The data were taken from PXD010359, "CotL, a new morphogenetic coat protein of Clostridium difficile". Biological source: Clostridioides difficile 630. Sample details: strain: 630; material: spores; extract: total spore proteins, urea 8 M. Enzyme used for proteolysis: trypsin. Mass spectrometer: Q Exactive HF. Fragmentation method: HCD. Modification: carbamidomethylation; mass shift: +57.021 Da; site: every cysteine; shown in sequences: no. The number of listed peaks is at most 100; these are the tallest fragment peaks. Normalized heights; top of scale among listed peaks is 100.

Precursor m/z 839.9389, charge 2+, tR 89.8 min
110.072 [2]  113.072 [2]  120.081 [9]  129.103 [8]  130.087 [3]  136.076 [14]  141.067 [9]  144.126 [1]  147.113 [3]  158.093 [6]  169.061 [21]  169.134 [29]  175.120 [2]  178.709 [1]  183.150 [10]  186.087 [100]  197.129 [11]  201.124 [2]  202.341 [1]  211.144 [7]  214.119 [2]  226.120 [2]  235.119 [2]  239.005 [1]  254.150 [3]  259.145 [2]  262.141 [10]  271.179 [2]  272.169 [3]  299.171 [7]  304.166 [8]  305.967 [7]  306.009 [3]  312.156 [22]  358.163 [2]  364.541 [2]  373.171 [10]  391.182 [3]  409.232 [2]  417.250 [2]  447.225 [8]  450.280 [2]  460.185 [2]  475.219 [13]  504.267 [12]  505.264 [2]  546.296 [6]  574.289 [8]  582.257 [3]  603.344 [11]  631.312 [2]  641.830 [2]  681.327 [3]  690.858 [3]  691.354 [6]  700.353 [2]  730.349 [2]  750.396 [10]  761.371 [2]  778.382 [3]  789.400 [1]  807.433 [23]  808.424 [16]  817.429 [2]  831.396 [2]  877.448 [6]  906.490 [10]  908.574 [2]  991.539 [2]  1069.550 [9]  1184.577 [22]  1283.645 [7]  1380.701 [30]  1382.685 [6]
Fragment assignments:
y1+	147.11
y2+	262.14
y3+	391.18
y4+	504.27
y5+	603.34
y6+	750.40
y7+	807.43
y8+	906.49
y9+	1069.55
y10+	1184.58
y11+	1283.65
y12+	1380.70
y12++	690.86
b2+	186.09
b3+	299.17
y1-H2O+	129.10
y1-NH3+	130.09
y3-H2O+	373.17
y7-H2O+	789.40
b2-NH3+	169.06
a2+	158.09
a3+	271.18
PV-CO internal	169.13
IP-CO internal	183.15
PV internal	197.13
IP internal	211.14
VGF internal	304.17
PVD internal	312.16
IED internal	358.16
GFVI internal	417.25
PVDY internal	475.22
PVDYV internal	574.29
PVDYVG internal	631.31
immonium F	120.08
immonium Y	136.08
Candidate: ANIPVDYVGFVIEDK
Certainty: very strong
Chemical formula: C78H119N17O24; Precursor mass error: +1.1 ppm; Bonds covered: 13 of 14; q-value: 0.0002; Source protein: Hypoxanthine phosphoribosyltransferase (hpt, Q183C4); Position in protein: 135-149; Residues whose order the peaks leave open: A1-N2